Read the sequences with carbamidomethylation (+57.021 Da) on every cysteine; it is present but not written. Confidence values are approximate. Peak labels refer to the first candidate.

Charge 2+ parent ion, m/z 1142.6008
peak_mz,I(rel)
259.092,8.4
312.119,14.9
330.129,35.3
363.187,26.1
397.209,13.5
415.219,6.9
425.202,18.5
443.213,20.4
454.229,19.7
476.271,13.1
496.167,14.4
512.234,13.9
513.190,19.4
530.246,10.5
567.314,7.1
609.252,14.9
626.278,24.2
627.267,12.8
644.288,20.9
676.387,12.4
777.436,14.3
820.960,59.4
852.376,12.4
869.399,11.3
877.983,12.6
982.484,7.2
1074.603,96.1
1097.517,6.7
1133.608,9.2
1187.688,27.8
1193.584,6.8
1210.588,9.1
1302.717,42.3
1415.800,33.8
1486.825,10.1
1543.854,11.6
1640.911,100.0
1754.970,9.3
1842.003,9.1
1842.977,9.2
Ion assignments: 363.19 = y(3) +SEK | 476.27 = y(4) +L | 676.39 = y(6) +SL | 777.44 = y(7) +T | 1074.60 = y(10) +PSL | 1187.69 = y(11) +L | 1302.72 = y(12) +D | 1415.80 = y(13) +L | 1486.83 = y(14) +A | 1543.85 = y(15) +G | 1640.91 = y(16) +P | 820.96 = y(16)²⁺ | 877.98 = y(17)²⁺ +N | 259.09 = b(2) +EE | 330.13 = b(3) +A | 443.21 = b(4) +L | 530.25 = b(5) +S | 644.29 = b(6) +N | 869.40 = b(9) +PGA | 982.48 = b(10) +L | 1097.52 = b(11) +D | 1210.59 = b(12) +L | 312.12 = b(3)-H2O | 425.20 = b(4)-H2O | 512.23 = b(5)-H2O | 626.28 = b(6)-H2O | 627.27 = b(6)-NH3 | 852.38 = b(9)-NH3 | 415.22 = a(4) | 454.23 = int PGALD | 567.31 = int PGALDL
Match: EEALSNPGALDLPSLTSLLSEK
Confidence: confident, 99%
Runners-up: -
PTMs: none | Chemical formula: C99H166N24O37 | Monoisotopic mass: 2283.1846 Da

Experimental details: Sample conditions: run type: standard. Method used for fragmentation: HCD. Sample: chemically synthesised peptides.